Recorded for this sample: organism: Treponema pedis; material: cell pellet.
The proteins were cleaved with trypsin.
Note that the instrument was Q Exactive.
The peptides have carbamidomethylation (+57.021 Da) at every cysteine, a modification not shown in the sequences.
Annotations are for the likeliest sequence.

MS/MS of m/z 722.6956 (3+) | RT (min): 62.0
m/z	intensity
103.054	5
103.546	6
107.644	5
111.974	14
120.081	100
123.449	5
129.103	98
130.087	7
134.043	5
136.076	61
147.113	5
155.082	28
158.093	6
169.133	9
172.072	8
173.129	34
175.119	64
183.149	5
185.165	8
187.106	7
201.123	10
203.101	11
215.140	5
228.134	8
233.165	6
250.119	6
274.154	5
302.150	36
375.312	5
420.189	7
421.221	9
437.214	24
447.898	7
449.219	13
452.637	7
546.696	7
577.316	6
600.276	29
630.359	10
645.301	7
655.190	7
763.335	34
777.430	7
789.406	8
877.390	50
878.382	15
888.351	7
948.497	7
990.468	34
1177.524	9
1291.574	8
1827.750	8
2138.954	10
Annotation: 175.119 y1; 437.214 y3; 600.276 y4; 763.335 y5; 877.390 y6; 990.468 y7; 201.123 b2; 630.359 b6; 777.430 b7; 158.093 y1-NH3; 420.189 y3-NH3; 173.129 a2; 155.082 internal PG; 172.072 internal NG; 228.134 internal LN; 302.150 internal PGF; 449.219 internal PGFF; 120.081 immonium F; 136.076 immonium Y
Best candidate: SLKPGFFVNGELNYYFDR
How sure: 0.99
Alternatives: n/a
Matched intensity: 62%; Source protein: Uncharacterized protein (TPE_2137, S6A4P2); Residues: 253-270; Observed mass: 2165.065 Da